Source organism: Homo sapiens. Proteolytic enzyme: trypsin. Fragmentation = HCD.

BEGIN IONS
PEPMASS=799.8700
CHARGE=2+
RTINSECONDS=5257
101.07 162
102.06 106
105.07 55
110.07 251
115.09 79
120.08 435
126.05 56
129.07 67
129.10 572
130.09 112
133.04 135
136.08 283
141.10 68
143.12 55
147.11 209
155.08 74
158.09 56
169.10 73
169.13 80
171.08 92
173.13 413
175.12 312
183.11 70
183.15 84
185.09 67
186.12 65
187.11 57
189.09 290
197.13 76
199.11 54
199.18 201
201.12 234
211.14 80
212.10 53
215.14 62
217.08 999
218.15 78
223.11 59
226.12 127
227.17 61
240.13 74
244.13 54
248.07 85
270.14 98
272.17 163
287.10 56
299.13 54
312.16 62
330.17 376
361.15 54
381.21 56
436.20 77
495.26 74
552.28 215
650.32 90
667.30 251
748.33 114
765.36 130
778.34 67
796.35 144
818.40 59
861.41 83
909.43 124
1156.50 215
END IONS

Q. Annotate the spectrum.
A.
102.06: immonium E
129.10: y(1)-H2O
130.09: y(1)-NH3
133.04: immonium C(cam)
136.08: immonium Y
147.11: y(1)
189.09: a(2)
199.18: internal LI-CO
201.12: y(2)-NH3
217.08: b(2)
218.15: y(2)
227.17: internal LI
248.07: internal SC(cam)
287.10: internal N(deam)GN
312.16: b(3)-H2O
330.17: b(3)
361.15: internal ISC(cam)
381.21: y(3)
495.26: y(4)
552.28: y(5)
667.30: y(6)
778.34: y(7)-H2O
796.35: y(7)
909.43: y(8)
1156.50: y(10)

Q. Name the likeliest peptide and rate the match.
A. SELISC(cam)IEN(deam)GNYAK
ID confidence: 99%
Runners-up: nothing close